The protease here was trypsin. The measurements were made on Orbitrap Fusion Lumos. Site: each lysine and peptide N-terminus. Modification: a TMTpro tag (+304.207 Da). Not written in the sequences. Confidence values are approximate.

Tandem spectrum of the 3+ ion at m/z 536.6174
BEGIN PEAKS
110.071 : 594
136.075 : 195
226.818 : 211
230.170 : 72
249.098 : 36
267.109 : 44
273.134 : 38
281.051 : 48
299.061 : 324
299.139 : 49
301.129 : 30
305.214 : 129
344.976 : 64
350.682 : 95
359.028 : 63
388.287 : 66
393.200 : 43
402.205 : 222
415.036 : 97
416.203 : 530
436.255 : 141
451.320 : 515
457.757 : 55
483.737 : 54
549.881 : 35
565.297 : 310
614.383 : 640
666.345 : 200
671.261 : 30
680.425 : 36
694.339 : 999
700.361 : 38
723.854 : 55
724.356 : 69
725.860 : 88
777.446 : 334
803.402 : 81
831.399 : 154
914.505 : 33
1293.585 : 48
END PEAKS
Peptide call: MQ(deam)EHYYK
Est. probability: 0.99
Modified residues: deamidation on Q2 | Formula: C61[13C]14H112N12[15N]4O20S | Calculated monoisotopic mass: 1606.8311 Da | Backbone bonds with an ion: 6 of 6 | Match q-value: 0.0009 | From protein: DNA-directed RNA polymerase subunit alpha (rpoA, Q6MJ36) | Residues: 1-7 | Order not shown by the fragments: none
Interpreted peaks: 110.071: imm H, 136.075: imm Y, 249.098: int EH-H2O, 267.109: int EH, 273.134: int HY-CO, 301.129: int HY, 305.214: whole tag, 416.203: b4++, 436.255: b1+, 451.320: y1+, 457.757: y4++, 565.297: b2+, 614.383: y2+, 666.345: a3+, 694.339: b3+, 777.446: y3+, 803.402: a4+, 831.399: b4+, 914.505: y4+